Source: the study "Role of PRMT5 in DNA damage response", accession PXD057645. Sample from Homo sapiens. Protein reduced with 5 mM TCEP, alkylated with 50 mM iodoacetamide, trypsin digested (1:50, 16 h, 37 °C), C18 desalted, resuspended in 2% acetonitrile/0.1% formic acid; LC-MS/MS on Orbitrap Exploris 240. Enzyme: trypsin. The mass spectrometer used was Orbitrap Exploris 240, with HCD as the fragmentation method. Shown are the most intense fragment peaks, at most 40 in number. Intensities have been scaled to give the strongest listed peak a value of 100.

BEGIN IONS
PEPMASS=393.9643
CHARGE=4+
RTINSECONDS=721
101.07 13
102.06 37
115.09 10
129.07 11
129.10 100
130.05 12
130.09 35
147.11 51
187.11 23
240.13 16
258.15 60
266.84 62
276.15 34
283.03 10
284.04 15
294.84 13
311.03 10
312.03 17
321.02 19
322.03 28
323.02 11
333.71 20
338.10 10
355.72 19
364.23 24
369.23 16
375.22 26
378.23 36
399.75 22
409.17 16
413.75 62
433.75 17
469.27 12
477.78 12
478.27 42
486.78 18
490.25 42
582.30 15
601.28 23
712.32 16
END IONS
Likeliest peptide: AKRAKEAAEQDVEK
Est. probability: 0.99
Modified residues: none
Monoisotopic mass: 1571.8267 Da
Precursor error: +0.9 ppm
Matched intensity: 59%
Bond coverage: 7 of 13
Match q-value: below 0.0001
Neutral mass: 1571.828 Da
Annotated peaks:
m/z 129.10: y1-H2O
m/z 413.75: b8++
m/z 258.15: y2-H2O
m/z 147.11: y1
m/z 478.27: b9++
m/z 490.25: y4
m/z 102.06: imm(E)
m/z 378.23: b7++
m/z 130.09: y1-NH3
m/z 276.15: y2
m/z 375.22: y3
m/z 601.28: y5-NH3
m/z 333.71: b6-H2O++
m/z 369.23: b7-H2O++
m/z 101.07: imm(Q)
m/z 469.27: b9-H2O++